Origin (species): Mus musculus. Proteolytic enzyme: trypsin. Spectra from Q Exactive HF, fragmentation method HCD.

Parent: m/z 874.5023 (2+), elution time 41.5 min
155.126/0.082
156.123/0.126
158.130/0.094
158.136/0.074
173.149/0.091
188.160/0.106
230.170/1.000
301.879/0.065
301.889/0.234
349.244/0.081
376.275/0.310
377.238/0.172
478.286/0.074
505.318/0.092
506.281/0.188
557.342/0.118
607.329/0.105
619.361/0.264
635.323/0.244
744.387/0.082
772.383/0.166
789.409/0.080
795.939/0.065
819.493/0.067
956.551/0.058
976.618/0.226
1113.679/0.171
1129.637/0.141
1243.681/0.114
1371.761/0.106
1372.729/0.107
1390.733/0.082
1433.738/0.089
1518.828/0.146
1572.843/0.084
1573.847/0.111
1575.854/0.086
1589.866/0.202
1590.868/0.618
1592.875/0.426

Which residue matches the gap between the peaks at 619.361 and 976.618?
Observed difference: 357.257. Matching residue: lysine (K) with a TMT 6/10/11-plex tag. Residue mass: 357.258.

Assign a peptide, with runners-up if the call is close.
1. [+229.1629]-FEEHK[+229.1629]NEK[+229.1629] - 99%

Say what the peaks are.
y1 +K[+229.1629] at 376.275 | y2 +E at 505.318 | y3 +N at 619.361 | y4 +K[+229.1629] at 976.618 | y5 +H at 1113.679 | y5++ at 557.342 | y7 +EE at 1371.761 | b1 +[+229.1629]-F at 377.238 | b2 +E at 506.281 | b3 +E at 635.323 | b4 +H at 772.383 | b5 +K[+229.1629] at 1129.637 | b6 +N at 1243.681 | b7 +E at 1372.729 | a1 at 349.244 | a2 at 478.286 | a3 at 607.329 | a4 at 744.387 | cleaved tag at 230.170

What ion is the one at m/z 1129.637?
m/z 1129.637 represents b5, namely the first 5 residues (FEEHK), charge 1+.

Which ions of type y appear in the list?
y1, y2, y3, y4, y5 and y7.